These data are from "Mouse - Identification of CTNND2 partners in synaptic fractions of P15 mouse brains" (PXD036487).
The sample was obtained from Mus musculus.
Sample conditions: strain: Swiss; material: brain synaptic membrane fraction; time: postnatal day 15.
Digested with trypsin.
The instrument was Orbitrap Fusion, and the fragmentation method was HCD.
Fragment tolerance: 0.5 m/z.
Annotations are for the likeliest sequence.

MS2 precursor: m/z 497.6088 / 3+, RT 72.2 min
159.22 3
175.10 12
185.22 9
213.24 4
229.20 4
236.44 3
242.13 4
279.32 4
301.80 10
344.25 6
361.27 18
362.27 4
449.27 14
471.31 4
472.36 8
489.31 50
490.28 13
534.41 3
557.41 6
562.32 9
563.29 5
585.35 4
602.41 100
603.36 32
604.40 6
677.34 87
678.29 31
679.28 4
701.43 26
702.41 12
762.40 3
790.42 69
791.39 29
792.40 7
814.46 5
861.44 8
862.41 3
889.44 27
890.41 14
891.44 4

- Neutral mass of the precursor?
  1489.805 Da; that is (m/z − 1.00728) times 3.

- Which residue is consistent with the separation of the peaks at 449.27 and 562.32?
  Measured gap 113.05 versus residue mass 113.08: a match to leucine or isoleucine (L/I).

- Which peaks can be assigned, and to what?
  {"159.22": "imm W", "175.10": "y1", "301.80": "y4++", "344.25": "y2-NH3", "361.27": "y2", "362.27": "y2 isotope", "449.27": "b3", "471.31": "y3-H2O", "489.31": "y3", "490.28": "y3 isotope", "562.32": "b4", "585.35": "y4-NH3", "602.41": "y4", "677.34": "b5", "678.29": "b5 isotope", "701.43": "y5", "702.41": "y5 isotope", "790.42": "b6", "791.39": "b6 isotope", "814.46": "y6", "889.44": "b7", "890.41": "b7 isotope"}

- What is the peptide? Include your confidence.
  1. REYIDLVIQWR - 99%